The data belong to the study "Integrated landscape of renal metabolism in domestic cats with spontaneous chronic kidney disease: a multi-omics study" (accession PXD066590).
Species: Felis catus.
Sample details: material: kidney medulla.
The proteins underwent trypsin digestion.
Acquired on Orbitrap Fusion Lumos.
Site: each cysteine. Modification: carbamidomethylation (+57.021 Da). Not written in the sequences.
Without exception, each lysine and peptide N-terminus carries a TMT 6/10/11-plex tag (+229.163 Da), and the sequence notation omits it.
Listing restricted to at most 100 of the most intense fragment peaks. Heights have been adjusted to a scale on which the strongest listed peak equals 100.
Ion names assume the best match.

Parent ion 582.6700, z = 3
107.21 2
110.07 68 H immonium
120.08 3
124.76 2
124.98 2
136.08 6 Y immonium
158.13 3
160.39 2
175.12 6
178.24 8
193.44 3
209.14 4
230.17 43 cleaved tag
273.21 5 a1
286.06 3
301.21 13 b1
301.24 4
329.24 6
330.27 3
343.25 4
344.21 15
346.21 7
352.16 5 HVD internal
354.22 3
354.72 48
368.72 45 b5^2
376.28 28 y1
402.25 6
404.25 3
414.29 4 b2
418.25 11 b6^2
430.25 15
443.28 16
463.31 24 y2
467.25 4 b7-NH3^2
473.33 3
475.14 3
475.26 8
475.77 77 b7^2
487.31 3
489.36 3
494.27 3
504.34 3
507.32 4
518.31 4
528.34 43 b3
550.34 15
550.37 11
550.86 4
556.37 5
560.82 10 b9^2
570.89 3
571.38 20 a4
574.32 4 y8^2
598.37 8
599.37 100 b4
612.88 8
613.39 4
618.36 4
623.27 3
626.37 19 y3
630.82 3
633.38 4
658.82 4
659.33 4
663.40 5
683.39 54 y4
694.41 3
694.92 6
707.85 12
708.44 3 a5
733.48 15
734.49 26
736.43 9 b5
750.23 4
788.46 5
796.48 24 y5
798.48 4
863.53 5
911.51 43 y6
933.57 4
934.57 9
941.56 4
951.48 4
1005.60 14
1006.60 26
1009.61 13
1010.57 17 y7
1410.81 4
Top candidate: ALNAHVDLGYSK, very high, 99%
PTMs: only the fixed ones
Chemical formula: C73[13C]8H130N18[15N]2O22
Monoisotopic mass: 1744.9878 Da
Share of listed intensity explained: 61%
From protein: NIPSNAP domain-containing protein (NIPSNAP3B, A0ABI7WQD2)
Position in protein: 167-178
Species: Felis catus
Residues the ladder does not order: none